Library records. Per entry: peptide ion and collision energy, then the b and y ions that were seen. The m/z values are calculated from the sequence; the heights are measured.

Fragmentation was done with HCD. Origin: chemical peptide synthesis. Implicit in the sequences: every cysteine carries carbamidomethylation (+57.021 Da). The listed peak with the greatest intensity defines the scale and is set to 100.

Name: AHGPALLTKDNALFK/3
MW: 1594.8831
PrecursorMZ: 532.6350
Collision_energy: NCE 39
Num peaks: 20
147.113 37 y1
209.103 100 b2
266.125 21 b3
294.181 51 y2
363.178 8 b4
407.265 10 y3
418.237 4 y7^2+
434.215 21 b5
468.761 2 y8^2+
478.302 8 y4
547.299 37 b6
559.801 2 b11^2+
592.345 11 y5
660.383 11 b7
707.372 23 y6
761.430 2 b8
835.467 15 y7
936.515 25 y8
1049.599 11 y9
1162.683 1 y10

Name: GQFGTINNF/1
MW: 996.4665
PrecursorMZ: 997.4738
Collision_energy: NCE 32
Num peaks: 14
166.086 7 y1
186.087 100 b2
280.129 36 y2
333.156 40 b3
390.177 17 b4
394.172 27 y3
491.225 39 b5
507.256 6 y4
604.309 12 b6
608.304 2 y5
665.325 5 y6
718.352 3 b7
812.394 3 y7
832.395 5 b8

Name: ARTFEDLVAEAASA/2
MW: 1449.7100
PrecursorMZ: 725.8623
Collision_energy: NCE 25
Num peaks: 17
177.087 52 y2
319.161 7 y4
417.211 7 b7^2+
466.745 22 b8^2+
502.264 37 b9^2+
519.241 11 y6
566.785 85 b10^2+
602.304 100 b11^2+
637.822 26 b12^2+
681.338 26 b13^2+
720.331 7 b6
833.415 22 b7
932.484 56 b8
1003.521 33 b9
1132.563 37 b10
1203.600 41 b11
1274.638 30 b12

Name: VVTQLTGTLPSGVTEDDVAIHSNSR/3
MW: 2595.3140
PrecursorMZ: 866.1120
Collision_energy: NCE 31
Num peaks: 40
175.119 4 y1
199.144 30 b2
262.151 6 y2
300.192 6 b3
300.646 4 y5^2+
357.188 3 y6^2+
376.194 5 y3
428.250 9 b4
463.226 27 y4
499.754 1 y9^2+
541.334 9 b5
557.268 2 y10^2+
600.285 57 y5
621.789 1 y11^2+
642.382 2 b6
672.313 6 y12^2+
713.369 20 y6
721.847 2 y13^2+
750.358 8 y14^2+
784.406 25 y7
793.874 8 y15^2+
800.451 1 b8
842.400 100 y16^2+
883.474 18 y8
898.942 16 y17^2+
913.535 1 b9
949.466 3 y18^2+
977.977 12 y19^2+
998.501 16 y9
1028.501 15 y20^2+
1085.043 4 y21^2+
1113.528 14 y10
1149.072 1 y22^2+
1199.596 1 y23^2+
1242.571 12 y11
1343.619 35 y12
1442.687 3 y13
1499.708 6 y14
1586.740 8 y15
1683.793 32 y16

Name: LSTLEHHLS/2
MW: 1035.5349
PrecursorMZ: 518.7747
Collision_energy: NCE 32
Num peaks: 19
106.050 16 y1
110.071 28 Imm-H
201.123 57 b2
219.134 19 y2
247.130 4 y4^2+
302.171 8 b3
356.193 62 y3
368.193 16 y6^2+
409.711 55 b7^2+
418.717 49 y7^2+
462.233 70 y8^2+
466.253 8 b8^2+
493.252 58 y4
622.294 52 y5
681.357 11 b6
735.378 57 y6
818.416 71 b7
836.426 85 y7
923.458 100 y8

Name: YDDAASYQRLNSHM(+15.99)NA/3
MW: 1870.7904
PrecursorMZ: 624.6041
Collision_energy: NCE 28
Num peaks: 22
204.098 2 y2
279.098 46 b2
345.137 1 y6^2+
351.133 11 y3
394.124 32 b3
465.162 8 b4
479.730 3 y8^2+
488.192 5 y4
536.199 3 b5
543.759 5 y9^2+
575.224 5 y5
625.291 19 y10^2+
668.807 49 y11^2+
689.267 3 y6
704.325 62 y12^2+
739.844 36 y13^2+
797.357 100 y14^2+
802.351 3 y7
854.871 65 y15^2+
958.452 3 y8
1086.511 1 y9
1336.606 1 y11

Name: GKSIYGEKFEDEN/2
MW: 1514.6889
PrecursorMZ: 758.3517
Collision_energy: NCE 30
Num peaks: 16
133.061 32 y1
186.124 100 b2
262.103 14 y2
273.156 31 b3
386.240 26 b4
549.303 14 b5
627.804 28 b11^2+
692.325 23 b12^2+
781.336 19 y6
863.462 10 b8
967.400 43 y8
1130.464 60 y9
1139.573 11 b10
1243.548 14 y10
1254.600 11 b11
1330.580 30 y11

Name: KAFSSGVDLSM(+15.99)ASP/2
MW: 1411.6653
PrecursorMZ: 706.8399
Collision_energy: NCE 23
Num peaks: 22
116.071 85 y1
200.139 3 b2
203.103 47 y2
274.140 6 y3
347.208 6 b3
421.175 3 y4
434.240 4 b4
453.240 3 b9^2+
496.756 3 b10^2+
508.207 4 y5
521.272 4 b5
570.274 28 b11^2+
605.792 51 b12^2+
649.308 100 b13^2+
677.362 19 b7
736.318 1 y7
792.389 7 b8
905.473 19 b9
992.505 12 b10
1139.540 10 b11
1210.577 25 b12
1297.609 39 b13

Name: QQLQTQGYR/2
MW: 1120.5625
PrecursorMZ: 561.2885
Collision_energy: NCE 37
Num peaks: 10
175.119 30 y1
257.124 13 b2
338.182 6 y2
370.208 6 b3
395.204 36 y3
523.262 33 y4
624.310 91 y5
752.369 74 y6
865.453 100 y7
993.511 7 y8